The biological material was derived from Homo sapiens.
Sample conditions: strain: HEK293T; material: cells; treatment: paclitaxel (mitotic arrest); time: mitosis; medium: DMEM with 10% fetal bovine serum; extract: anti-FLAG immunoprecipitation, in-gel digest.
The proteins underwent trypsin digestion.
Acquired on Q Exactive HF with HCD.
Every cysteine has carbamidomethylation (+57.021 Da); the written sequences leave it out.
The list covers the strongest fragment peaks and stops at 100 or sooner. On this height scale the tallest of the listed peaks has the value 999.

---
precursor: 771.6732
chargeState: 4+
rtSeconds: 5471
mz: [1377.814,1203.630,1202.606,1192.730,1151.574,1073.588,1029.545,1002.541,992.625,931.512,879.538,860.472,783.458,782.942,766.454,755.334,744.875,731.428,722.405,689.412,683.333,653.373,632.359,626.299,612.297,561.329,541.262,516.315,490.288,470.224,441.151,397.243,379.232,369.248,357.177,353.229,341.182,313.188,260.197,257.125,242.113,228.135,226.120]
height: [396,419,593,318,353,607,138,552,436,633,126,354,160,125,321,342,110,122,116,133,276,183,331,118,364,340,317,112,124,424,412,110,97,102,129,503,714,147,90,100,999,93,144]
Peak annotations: 992.625: y9; 1377.814: y13; 1151.574: b10; 755.334: PVEWNE internal; 766.454: y7; 1192.730: y11; 653.373: y6; 689.412: y13^2; 357.177: NEI internal; 879.538: y8; 722.405: b7; 516.315: y5; 397.243: b4; 369.248: a4; 257.125: NAA internal; 379.232: b4-H2O
Candidate sequences: {"LPSVPVEWNEINAAWGQTVLLLHALANK": 0.90}
Share of listed intensity explained: 27% | Backbone bonds with an ion: 10 of 27 | From protein: Beclin-1 (BECN1, Q14457) | Location: 293-320 | Taxon: Homo sapiens | Precursor neutral mass: 3082.664 Da | Residues the ladder does not order: L1-V4, P5-E7, W8-E10, I11-W15, G16-Q17, T18-V19, A24-K28